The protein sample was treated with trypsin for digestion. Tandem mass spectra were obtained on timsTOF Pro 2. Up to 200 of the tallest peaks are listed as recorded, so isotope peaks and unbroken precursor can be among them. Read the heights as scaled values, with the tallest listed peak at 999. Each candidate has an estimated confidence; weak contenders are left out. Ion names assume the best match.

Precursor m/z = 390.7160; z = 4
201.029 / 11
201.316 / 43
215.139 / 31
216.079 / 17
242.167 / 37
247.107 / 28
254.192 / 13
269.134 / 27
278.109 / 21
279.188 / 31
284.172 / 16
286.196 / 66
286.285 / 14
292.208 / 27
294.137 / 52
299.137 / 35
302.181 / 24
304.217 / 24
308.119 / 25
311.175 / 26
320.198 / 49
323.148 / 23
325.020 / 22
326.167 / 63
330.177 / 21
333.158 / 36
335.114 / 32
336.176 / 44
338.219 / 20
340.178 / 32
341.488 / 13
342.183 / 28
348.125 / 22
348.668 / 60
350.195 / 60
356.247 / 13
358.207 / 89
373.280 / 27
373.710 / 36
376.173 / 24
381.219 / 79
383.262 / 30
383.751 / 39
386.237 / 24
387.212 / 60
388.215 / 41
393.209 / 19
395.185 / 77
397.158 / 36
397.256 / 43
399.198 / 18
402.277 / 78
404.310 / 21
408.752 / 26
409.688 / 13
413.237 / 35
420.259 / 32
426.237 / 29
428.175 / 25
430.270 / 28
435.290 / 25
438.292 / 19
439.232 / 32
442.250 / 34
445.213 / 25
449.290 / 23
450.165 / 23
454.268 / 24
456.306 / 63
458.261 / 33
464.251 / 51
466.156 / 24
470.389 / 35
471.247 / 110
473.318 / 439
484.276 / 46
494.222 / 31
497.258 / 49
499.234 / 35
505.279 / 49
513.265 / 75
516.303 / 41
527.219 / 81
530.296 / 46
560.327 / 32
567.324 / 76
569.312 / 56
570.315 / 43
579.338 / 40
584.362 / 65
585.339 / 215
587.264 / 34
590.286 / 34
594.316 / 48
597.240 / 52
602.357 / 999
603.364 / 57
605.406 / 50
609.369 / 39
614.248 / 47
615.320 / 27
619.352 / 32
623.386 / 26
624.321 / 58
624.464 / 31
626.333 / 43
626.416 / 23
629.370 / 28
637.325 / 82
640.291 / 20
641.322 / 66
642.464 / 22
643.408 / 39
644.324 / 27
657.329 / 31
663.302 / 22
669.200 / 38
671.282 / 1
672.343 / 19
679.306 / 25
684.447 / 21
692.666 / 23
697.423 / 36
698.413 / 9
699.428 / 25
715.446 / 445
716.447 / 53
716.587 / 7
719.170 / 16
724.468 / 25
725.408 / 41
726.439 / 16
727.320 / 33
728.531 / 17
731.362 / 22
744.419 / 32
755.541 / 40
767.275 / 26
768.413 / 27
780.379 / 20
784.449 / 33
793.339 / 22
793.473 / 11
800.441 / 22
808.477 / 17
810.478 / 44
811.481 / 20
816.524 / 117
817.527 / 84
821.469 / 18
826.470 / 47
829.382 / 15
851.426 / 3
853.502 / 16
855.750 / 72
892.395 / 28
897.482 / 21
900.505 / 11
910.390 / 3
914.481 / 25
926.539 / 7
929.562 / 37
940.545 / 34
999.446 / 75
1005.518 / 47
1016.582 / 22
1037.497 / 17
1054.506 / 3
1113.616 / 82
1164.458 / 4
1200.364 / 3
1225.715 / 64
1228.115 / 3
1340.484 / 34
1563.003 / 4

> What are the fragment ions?
* 215.139 = LT internal
* 330.177 = KNS internal
* 402.277 = y3
* 408.752 = y7++
* 413.237 = LEAV internal
* 420.259 = y11+++
* 471.247 = b8-NH3++
* 473.318 = y4
* 527.219 = b4-NH3
* 584.362 = y5-H2O
* 585.339 = y5-NH3
* 602.357 = y5
* 603.364 = y5 isotope
* 614.248 = b5-NH3
* 697.423 = y6-H2O
* 698.413 = y6-NH3
* 715.446 = y6
* 716.447 = y6 isotope
* 929.562 = y8
* 1113.616 = y10-NH3

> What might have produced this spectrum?
1. WDKNSLTLEAVKR - 99%